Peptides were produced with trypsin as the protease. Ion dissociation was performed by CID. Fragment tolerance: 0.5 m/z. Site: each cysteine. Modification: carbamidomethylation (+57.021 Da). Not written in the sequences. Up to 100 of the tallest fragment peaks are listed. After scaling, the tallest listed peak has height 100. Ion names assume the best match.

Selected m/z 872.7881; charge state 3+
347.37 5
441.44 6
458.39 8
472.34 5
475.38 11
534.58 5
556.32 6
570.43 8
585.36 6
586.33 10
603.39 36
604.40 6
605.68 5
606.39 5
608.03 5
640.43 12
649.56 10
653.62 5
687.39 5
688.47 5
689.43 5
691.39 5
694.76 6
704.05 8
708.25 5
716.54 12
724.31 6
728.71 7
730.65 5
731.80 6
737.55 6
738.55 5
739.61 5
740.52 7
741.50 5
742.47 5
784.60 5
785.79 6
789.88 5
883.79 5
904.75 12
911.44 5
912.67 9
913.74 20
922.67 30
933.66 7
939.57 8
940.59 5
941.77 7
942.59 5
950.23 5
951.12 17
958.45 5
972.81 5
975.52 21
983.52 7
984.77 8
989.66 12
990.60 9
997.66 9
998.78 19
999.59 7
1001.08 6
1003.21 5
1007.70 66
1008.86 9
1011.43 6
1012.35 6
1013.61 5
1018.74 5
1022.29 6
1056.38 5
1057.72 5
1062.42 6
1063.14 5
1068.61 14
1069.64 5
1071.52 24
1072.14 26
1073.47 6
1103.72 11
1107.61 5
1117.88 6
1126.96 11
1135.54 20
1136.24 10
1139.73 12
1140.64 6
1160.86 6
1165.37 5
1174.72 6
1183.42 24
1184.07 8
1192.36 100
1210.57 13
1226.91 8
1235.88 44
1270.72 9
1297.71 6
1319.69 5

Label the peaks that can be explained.
347.37 y3
475.38 y4
603.39 y5
716.54 y6
975.52 y9
1103.72 y10
1319.69 y12
704.05 y13^2+
997.66 b9
1068.61 b10
1139.73 b11
570.43 b11^2+
1210.57 b12
1297.71 b13
649.56 b13^2+
951.12 b19^2+
1007.70 b20^2+
1071.52 b21^2+
1135.54 b22^2+
1192.36 b23^2+
1235.88 b24^2+
585.36 y5-H2O
586.33 y5-NH3
640.43 b13-H2O^2+
913.74 b18-H2O^2+
998.78 b20-H2O^2+
922.67 b18^2+ or y18-H2O^2+
604.40 y5 iso1
1069.64 b10 iso1
1140.64 b11 iso1

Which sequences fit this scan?
KVADLNNEIAAASSEQTTGIQQISK (very high, 99%)

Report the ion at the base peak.
m/z 1192.36 corresponds to b23^2+, i.e. the first 23 residues (KVADLNNEIAAASSEQTTGIQQI), charge 2+.